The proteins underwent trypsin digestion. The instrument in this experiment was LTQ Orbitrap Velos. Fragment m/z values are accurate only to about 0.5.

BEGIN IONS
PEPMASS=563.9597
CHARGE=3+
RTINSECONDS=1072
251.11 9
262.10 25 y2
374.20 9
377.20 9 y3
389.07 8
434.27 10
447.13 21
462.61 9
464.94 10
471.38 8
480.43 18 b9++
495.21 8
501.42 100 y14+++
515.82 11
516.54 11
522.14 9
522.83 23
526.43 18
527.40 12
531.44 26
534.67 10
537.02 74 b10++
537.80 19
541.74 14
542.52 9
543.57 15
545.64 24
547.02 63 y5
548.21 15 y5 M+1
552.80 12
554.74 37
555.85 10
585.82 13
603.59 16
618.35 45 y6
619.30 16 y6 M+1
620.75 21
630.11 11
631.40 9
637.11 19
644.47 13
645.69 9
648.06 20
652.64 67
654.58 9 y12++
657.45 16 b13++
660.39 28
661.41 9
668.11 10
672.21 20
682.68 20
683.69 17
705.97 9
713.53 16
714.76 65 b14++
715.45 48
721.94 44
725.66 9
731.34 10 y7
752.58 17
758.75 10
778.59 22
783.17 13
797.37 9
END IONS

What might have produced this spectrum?
STHGGKIDYIAGLDSR
Conf.: high

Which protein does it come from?
Adenine phosphoribosyltransferase (Aprt, P36972), residues 52 to 67; number of other genes with the same peptide: 1.

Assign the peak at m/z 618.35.
The annotation at m/z 618.35 is y6, which stands for the last 6 residues (AGLDSR), charge 1+.

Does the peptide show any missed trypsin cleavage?
Cleavage did not occur after K6; the total is 1.

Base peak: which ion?
Assignment for m/z 501.42: y14+++, i.e. the last 14 residues (HGGKIDYIAGLDSR), charge 3+.